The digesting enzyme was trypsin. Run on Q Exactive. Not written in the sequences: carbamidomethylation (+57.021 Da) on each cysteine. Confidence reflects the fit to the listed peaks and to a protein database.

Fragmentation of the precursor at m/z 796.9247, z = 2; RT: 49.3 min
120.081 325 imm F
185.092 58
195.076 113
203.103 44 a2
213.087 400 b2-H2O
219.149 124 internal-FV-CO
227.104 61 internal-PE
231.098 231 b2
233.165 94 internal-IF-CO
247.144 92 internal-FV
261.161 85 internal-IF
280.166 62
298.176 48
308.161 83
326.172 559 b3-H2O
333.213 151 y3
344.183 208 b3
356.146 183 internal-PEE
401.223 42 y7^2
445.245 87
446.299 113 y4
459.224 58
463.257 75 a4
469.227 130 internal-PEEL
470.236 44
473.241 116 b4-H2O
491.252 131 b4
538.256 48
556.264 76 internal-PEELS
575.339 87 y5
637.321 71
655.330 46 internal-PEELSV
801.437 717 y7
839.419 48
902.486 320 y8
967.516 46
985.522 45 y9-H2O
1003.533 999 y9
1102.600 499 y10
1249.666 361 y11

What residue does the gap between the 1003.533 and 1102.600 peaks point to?
The separation is 99.067, consistent with valine (V) at residue mass 99.068.

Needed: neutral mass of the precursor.
1591.835 Da, calculated as (m/z − 1.00728) × 2.

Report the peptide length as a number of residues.
It contains 14 residues.

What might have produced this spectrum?
ETIFVTTPEELSVK
Certainty: high, 99%

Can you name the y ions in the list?
y3, y4, y5, y7, y8, y9, y10 and y11.

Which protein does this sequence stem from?
Twinfilin (FUG_LOCUS323944, A0A4E9E0N3, Gibberella zeae), residues 2068 to 2081 (other genes whose proteins hold it: 1).

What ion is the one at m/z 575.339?
m/z 575.339 is identified as y5, representing the last 5 residues (ELSVK), charge 1+.